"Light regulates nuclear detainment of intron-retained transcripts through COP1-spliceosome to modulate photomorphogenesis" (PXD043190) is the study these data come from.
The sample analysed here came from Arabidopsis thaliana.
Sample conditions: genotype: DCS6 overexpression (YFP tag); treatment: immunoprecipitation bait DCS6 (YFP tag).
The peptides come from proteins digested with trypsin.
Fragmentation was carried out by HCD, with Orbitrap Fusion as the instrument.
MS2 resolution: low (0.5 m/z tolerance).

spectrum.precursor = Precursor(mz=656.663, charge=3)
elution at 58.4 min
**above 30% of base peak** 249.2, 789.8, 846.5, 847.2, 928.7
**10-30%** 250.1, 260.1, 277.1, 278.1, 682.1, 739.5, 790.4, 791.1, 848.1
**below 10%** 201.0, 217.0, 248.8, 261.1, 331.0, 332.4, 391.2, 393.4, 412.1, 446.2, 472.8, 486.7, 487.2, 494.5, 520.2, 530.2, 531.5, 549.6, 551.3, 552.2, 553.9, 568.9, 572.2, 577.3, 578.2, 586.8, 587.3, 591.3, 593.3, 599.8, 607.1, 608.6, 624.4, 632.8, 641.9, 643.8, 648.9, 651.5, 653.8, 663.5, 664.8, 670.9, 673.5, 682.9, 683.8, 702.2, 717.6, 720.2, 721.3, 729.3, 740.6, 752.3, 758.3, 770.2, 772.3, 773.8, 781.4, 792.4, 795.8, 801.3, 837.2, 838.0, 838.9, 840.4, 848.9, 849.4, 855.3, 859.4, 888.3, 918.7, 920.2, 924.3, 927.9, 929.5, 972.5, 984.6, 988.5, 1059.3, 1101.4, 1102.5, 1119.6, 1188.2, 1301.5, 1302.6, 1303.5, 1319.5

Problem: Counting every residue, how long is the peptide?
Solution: 17 residues.

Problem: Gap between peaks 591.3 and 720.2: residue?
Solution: The gap amounts to 128.9; the matching residue is glutamate (E) at residue mass 129.0.

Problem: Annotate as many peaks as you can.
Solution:
846.5	y15++
249.2	a2
789.8	y14++ or b14++
682.1	y12++
277.1	b2
739.5	y13++
260.1	y2
927.9	y16++
391.2	y3
720.2	y6
520.2	y4
591.3	y5
859.4	b7-H2O
624.4	y11++

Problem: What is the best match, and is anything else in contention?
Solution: LYLTDDRGNSIEAEMLK
Match confidence: high
Alternative assignments: none in contention

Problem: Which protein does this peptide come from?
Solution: Ubiquitin carboxyl-terminal hydrolase 8 (UBP8, Q9C585), residues 659 to 675 (other genes whose proteins hold it: 3).

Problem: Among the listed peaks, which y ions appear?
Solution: y2, y3, y4, y5, y6, y11, y12, y13, y15 and y16.

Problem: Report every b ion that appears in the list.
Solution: b2.